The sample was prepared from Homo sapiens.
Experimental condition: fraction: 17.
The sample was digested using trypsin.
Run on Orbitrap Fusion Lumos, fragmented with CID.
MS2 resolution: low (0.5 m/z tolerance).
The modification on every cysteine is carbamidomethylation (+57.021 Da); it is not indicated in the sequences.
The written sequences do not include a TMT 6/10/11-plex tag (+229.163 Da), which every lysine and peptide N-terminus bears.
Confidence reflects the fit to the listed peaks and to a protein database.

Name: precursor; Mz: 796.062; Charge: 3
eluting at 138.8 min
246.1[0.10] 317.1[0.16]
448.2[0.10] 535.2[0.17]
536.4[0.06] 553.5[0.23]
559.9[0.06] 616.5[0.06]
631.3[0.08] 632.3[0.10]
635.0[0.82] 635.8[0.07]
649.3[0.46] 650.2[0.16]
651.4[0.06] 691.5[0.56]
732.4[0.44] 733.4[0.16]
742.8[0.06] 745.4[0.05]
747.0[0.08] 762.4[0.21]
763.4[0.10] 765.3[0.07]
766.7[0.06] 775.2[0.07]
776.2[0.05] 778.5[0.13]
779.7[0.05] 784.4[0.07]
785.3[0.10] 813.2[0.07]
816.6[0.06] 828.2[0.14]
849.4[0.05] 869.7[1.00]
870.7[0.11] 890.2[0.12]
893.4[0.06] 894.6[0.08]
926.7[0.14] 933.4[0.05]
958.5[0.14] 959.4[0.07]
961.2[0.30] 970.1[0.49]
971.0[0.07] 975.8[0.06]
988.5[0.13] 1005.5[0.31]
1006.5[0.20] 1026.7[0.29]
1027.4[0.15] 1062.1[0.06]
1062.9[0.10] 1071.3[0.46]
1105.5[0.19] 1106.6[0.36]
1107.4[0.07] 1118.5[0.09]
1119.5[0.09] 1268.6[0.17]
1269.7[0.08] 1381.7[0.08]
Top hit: GATSWPEFYIDQLNSMAAR (99%)
Modified residues: only the fixed ones | Share of listed intensity explained: 79% | Bonds covered: 12 of 18 | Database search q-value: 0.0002 | Source protein: Disheveled-associated activator of morphogenesis 1 (DAAM1, Q9Y4D1) | Position in protein: 98-116 | Species: Homo sapiens | Neutral mass: 2385.164 Da | Residues the ladder does not order: G1-W5, P6-E7, D11-Q12
Annotation: b13 2+ at 869.7 | b9 2+ at 635.0 | b10 2+ at 691.5 | b15 2+ at 970.1 | b17 2+ at 1071.3 | y6 at 649.3 | b5 at 732.4 | b18 2+ at 1106.6 | y9 at 1005.5 | b15-H2O 2+ at 961.2 | b16-H2O 2+ at 1026.7 | b8 2+ at 553.5 | y7 at 762.4 | y9 13C at 1006.5 | b8 at 1105.5 | b9 at 1268.6 | y5 at 535.2 | b5 13C at 733.4 | y3 at 317.1 | y6 13C at 650.2 | b14 2+ at 926.7 | y14 2+ at 828.2 | b7 at 958.5 | y11-H2O 2+ or y6-NH3 at 632.3 | y4 at 448.2 | y7 13C at 763.4 | y2 at 246.1 | y10 at 1118.5 | y6-H2O at 631.3 | b9 13C at 1269.7 | b10 at 1381.7 | b7 13C at 959.4 | b17-H2O 2+ at 1062.1 | y10 2+ at 559.9 | y7-NH3 at 745.4